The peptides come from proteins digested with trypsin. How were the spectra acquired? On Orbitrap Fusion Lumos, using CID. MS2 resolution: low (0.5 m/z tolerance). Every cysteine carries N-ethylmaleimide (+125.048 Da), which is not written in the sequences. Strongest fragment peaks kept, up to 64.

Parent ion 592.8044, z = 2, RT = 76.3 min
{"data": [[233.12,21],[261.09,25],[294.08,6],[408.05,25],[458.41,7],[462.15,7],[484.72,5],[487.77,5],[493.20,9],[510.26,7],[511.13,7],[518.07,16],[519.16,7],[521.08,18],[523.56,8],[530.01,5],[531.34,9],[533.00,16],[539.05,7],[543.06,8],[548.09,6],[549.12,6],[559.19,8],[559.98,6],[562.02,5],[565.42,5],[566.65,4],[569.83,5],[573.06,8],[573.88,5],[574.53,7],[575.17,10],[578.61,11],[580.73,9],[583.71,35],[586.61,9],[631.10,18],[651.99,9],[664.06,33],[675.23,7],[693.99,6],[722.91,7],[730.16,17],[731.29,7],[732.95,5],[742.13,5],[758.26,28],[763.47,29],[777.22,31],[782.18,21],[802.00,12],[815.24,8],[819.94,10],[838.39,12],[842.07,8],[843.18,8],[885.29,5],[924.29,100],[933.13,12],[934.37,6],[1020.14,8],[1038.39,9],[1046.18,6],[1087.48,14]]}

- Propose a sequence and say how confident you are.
  PYFIMADLSK, probability 0.99

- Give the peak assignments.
  - a2, 233.12
- b2, 261.09
- b3, 408.05
- y4, 462.15
- a4, 493.20
- b4, 521.08
- y5, 533.00
- precursor-H2O++, 583.71
- b5, 651.99
- y6, 664.06
- y7, 777.22
- b7, 838.39
- y8, 924.29
- b8-H2O, 933.13
- b9, 1038.39
- y9, 1087.48

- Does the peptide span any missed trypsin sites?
  No, none.

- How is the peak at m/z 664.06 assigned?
  At m/z 664.06 the ion is y6, which denotes the last 6 residues (MADLSK), charge 1+.

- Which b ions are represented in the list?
  b2, b3, b4, b5, b7 and b9.